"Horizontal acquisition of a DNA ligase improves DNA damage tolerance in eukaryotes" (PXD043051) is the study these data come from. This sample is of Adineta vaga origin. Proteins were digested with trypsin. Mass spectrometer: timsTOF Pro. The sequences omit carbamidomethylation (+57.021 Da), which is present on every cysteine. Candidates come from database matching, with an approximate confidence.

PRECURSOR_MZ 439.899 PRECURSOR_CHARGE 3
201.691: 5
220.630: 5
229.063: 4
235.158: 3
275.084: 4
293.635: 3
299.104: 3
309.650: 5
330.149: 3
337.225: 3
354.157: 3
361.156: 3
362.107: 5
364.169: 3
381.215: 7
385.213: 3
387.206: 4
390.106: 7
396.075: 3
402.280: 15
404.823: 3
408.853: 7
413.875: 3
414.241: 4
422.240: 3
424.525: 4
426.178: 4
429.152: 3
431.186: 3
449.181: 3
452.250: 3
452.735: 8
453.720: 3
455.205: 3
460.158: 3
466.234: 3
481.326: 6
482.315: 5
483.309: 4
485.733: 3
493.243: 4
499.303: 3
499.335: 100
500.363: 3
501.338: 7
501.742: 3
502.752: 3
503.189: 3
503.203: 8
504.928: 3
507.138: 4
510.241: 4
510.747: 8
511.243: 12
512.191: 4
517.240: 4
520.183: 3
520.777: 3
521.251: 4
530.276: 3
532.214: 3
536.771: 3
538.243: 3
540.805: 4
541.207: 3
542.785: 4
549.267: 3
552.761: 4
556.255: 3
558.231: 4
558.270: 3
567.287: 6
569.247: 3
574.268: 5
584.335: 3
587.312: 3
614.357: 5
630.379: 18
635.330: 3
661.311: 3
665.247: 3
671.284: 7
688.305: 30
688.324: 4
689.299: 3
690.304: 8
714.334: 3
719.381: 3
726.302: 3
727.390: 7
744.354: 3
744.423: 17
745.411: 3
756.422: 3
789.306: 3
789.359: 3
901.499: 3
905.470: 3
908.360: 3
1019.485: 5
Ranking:
* GKLDCNMPVKR, 99%
Modifications: only the fixed ones; Molecular formula: C54H96N18O16S2; Share of listed intensity explained: 43%; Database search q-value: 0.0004; Measured neutral mass: 1316.675 Da; Order not fixed by the main ion series: G1-L3, V9-R11
Matched peaks: 402.28 y3, 499.34 y4, 630.38 y5, 744.42 y6, 452.74 y7^2, 1019.49 y8, 510.24 y8^2, 414.24 b4, 574.27 b5, 688.31 b6, 481.33 y4-H2O, 482.32 y4-NH3, 727.39 y6-NH3, 558.27 y9-NH3^2, 556.26 b5-H2O, 671.28 b6-NH3, 275.08 int CN